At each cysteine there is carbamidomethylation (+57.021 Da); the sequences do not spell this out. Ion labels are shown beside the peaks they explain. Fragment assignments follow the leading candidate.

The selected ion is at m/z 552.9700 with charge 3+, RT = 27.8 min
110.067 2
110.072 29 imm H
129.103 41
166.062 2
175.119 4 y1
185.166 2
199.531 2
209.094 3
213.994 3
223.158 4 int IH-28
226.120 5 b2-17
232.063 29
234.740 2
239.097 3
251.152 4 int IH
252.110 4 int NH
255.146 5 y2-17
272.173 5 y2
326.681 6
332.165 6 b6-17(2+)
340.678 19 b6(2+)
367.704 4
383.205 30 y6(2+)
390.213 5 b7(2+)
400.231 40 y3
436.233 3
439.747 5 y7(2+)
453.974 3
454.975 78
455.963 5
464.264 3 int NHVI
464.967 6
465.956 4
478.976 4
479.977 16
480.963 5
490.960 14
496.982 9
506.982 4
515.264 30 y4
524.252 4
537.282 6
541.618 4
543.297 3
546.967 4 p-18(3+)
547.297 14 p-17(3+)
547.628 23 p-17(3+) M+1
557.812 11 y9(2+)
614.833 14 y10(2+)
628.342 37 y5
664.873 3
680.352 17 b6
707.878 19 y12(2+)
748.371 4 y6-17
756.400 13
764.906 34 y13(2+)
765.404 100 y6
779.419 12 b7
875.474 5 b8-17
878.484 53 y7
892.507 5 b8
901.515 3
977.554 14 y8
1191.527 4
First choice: KNSVNHVIHIDQPR
Estimated confidence: secure
Precursor mass error: +1.6 ppm
Bond coverage: 12 of 13
Organism: Homo sapiens
Order taken from the database: S3-V4

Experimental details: The sample derives from Homo sapiens. Fragmentation | HCD.